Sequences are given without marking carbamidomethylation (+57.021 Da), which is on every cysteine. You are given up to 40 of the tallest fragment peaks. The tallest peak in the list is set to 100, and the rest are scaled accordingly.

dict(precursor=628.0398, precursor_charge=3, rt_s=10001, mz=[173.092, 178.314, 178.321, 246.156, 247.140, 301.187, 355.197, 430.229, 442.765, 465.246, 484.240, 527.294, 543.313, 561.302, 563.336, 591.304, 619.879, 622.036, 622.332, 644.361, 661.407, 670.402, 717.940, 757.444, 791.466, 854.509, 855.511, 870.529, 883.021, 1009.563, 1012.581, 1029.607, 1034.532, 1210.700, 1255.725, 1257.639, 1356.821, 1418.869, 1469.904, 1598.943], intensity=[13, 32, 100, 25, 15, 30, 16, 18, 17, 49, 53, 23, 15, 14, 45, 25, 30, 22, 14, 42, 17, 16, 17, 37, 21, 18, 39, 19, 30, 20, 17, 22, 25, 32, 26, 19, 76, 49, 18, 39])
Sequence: TAGFALPLLQLLTLEGPK
Confidence: confident, 99%
Could also be: none in contention
Modified residues: none | Chemical formula: C89H148N20O24 | Precursor error: +0.0 ppm | Explained intensity: 54% | Measured neutral mass: 1881.098 Da
Peak annotations: b2 173.092 | c3 247.140 | y3 301.187 | y4 430.229 | c5 465.246 | z5 527.294 | y5 543.313 | b6 561.302 | precursor-H2O^3+ 622.036 | y6 644.361 | y12^2+ 661.407 | y7 757.444 | z8 854.509 | y16^2+ 855.511 | y8 870.529 | z17^2+ 883.021 | b10 1012.581 | c10 1029.607 | c13 1356.821 | z13 1418.869 | c14 1469.904 | c15 1598.943

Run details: Experimental condition: organism: Homo sapiens; method: Orbitrap Fusion Lumos, trypsin digest, EThcD. Proteins were digested with trypsin. The fragments were produced by EThcD.